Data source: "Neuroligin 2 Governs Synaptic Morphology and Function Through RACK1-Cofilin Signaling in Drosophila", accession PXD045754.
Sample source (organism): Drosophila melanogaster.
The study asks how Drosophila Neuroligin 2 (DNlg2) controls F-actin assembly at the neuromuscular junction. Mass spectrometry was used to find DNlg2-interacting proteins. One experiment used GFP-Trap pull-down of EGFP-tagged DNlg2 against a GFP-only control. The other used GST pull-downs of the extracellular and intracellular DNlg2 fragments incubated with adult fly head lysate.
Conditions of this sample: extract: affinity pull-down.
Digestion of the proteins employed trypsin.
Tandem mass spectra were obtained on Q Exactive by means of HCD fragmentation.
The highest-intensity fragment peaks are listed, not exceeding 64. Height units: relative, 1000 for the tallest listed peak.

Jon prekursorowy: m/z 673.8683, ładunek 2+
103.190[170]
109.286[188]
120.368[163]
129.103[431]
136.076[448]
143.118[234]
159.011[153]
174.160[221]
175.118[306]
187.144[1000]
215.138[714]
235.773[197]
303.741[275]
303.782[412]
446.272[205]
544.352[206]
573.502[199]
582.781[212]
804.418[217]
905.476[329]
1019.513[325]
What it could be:
* TLLNTQETGLTR [0.99]
Chemical formula: C56H99N17O21 | Mass error: +1.4 ppm | Matched intensity: 47% | Bonds covered: 6 of 11 | Source protein: Mitoferrin (mfrn, Q9VAY3) | Organism: Drosophila melanogaster | Observed mass: 1345.722 Da | Stretches of unproven order: T1-L2, Q6-T8, G9-T11
Assigned peaks:
  175.118 y1
  187.144 a2
  215.138 b2
  446.272 y4
  804.418 y7
  905.476 y8
  1019.513 y9